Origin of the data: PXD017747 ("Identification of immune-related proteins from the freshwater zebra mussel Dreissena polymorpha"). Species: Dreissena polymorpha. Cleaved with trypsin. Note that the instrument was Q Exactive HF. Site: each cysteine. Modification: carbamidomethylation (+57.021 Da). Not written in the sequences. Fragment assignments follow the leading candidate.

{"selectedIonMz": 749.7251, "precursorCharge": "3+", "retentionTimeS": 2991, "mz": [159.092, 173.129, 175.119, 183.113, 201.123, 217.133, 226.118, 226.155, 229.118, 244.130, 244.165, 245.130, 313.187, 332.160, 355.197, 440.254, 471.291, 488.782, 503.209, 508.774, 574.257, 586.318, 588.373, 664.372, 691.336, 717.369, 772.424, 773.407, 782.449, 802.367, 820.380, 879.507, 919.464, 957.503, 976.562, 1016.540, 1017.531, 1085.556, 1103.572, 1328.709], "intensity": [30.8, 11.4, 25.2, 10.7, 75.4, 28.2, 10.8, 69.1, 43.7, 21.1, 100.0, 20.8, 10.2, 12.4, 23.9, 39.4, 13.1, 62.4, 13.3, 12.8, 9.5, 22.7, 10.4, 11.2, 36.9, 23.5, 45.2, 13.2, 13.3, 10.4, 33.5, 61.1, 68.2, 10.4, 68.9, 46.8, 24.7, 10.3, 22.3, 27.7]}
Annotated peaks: 244.165 y2, 201.123 a2, 226.155 y2-H2O, 1016.540 y9, 772.424 y7, 229.118 b2, 691.336 b6, 820.380 b7, 217.133 int(PF-CO), 355.197 y3-NH3, 586.318 y5, 1103.572 y10, 245.130 int(PF), 471.291 y4, 508.774 y9²⁺, 332.160 int(SPF), 226.118 int(QP), 802.367 b7-H2O, 1085.556 y10-H2O, 313.187 int(PKS)
Ranking:
1. VEYGNKEVPKSPFSVDVQPK - 99%
Molecular formula: C102H159N25O32
Calculated mass: 2246.1583 Da
Cleavages seen: 9 of 19
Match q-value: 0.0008
Protein match: Uncharacterized protein (DPMN_118122, A0A9D4JN80)
Residues: 1510-1529
Measured neutral mass: 2246.153 Da